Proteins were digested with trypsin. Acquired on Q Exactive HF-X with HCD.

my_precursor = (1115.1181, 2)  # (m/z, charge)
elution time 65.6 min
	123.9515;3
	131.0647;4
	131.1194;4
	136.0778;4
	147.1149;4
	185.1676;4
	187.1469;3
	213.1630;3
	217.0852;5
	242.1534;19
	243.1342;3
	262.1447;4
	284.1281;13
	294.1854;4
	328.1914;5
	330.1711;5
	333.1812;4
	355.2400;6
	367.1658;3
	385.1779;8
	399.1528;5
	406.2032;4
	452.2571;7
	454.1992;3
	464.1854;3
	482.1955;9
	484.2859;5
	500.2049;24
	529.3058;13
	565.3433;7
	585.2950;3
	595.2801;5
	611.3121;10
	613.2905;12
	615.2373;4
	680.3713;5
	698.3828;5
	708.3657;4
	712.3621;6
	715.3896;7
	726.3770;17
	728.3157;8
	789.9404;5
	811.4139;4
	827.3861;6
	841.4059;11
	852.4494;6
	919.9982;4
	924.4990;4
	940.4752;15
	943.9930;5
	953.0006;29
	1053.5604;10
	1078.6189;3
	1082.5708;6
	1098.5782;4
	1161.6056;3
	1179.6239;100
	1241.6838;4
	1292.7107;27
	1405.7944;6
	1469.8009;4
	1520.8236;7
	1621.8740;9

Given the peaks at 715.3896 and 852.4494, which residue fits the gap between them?
Delta = 137.0598; match: histidine (H) (residue mass 137.0589).

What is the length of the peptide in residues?
18 residues.

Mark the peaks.
147.11 [y1] | 262.14 [y2] | 333.18 [y3] | 529.31 [y5] | 715.39 [y6] | 852.45 [y7] | 1078.62 [y9] | 1241.68 [y10] | 1469.80 [y12] | 242.15 [b2] | 355.24 [b3] | 484.29 [b4] | 136.08 [imm Y]

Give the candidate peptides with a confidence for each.
LQLEYIDLYLIHWPVADK, probability 0.99